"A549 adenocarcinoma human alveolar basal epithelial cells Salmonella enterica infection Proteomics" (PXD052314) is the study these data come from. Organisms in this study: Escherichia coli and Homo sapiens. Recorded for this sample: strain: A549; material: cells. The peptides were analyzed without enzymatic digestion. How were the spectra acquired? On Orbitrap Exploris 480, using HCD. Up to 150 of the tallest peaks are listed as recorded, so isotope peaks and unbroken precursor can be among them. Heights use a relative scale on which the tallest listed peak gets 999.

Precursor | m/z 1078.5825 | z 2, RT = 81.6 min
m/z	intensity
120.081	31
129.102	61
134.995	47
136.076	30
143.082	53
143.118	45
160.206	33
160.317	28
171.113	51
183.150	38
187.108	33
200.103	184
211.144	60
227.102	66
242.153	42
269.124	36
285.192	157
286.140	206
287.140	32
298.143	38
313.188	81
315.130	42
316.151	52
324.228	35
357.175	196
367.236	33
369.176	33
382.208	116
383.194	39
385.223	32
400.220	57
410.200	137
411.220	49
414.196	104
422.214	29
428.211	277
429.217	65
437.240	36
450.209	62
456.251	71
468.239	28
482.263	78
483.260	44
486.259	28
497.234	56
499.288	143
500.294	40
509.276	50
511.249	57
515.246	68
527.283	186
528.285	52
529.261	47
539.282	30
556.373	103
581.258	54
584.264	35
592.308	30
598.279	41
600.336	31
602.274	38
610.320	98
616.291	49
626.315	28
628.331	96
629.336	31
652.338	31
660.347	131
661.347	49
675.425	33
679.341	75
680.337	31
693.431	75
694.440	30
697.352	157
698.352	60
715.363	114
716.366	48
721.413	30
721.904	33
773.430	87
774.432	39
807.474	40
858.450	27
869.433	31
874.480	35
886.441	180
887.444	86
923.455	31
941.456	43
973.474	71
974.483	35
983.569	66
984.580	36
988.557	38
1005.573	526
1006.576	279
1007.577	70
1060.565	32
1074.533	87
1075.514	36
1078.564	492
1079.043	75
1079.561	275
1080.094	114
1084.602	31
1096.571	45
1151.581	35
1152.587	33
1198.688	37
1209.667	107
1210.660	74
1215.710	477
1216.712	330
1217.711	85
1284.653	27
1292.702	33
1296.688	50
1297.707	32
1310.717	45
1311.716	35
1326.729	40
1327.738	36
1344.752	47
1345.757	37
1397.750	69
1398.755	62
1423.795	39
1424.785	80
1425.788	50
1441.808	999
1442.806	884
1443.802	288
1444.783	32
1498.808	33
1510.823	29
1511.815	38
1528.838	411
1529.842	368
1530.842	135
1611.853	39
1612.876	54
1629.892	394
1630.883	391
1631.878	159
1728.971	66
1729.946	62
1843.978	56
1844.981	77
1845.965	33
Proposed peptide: AAGLDVTSPEPLPTNHPLLTL
How sure: confident
Other possibilities: -
Modified residues: none
Formula: C97H158N24O31
Mass error: -0.9 ppm
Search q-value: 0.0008
Species: Homo sapiens
Observed mass: 2155.150 Da
Labelled peaks: y13 = 1441.81, y13 iso1 = 1442.81, y9 = 1005.57, y11 = 1215.71, y14 = 1528.84, y15 = 1629.89, y15 iso1 = 1630.88, y14 iso1 = 1529.84, y11 iso1 = 1216.71, y13 iso2 = 1443.80, y9 iso1 = 1006.58, b5 = 428.21, int. GLD = 286.14, int. AGLD = 357.18, b6 = 527.28, b3 = 200.10, y15 iso2 = 1631.88, a4 = 285.19, b8-H2O = 697.35, a6 = 499.29, b5-H2O = 410.20, y14 iso2 = 1530.84, int. PLPTNH = 660.35, b8 = 715.36, y5 = 556.37, b7-H2O = 610.32, b7 = 628.33, y11 iso2 = 1217.71, b4 = 313.19, y13-NH3 = 1424.79, y17 iso1 = 1844.98, y6 = 693.43, y9 iso2 = 1007.58, int. PE = 227.10, y16 = 1728.97, b5 iso1 = 429.22, int. PTNH = 450.21, b8-H2O iso1 = 698.35, int. PL = 211.14, a5 = 400.22, y17 = 1843.98, y15-NH3 = 1612.88, b2 = 143.08, b6 iso1 = 528.29, int. DVT = 316.15, int. GL = 171.11, b6-H2O = 509.28, y13-NH3 iso1 = 1425.79, int. PLPTNH iso1 = 661.35, b8 iso1 = 716.37, y12 = 1344.75, int. GL-CO = 143.12, b10 = 941.46, a6 iso1 = 500.29, y7 = 807.47, y12-H2O = 1326.73, y13-H2O = 1423.80, int. PL-CO = 183.15, y14-NH3 = 1511.82, y9-NH3 = 988.56, y12 iso1 = 1345.76, y11-NH3 = 1198.69, int. PEPL = 437.24, y12-H2O iso1 = 1327.74, int. PLL = 324.23, y6-H2O = 675.43, b7 iso1 = 629.34, b10-H2O = 923.46, a7 = 600.34, y13++ = 721.41, y6 iso1 = 694.44, y14-H2O = 1510.82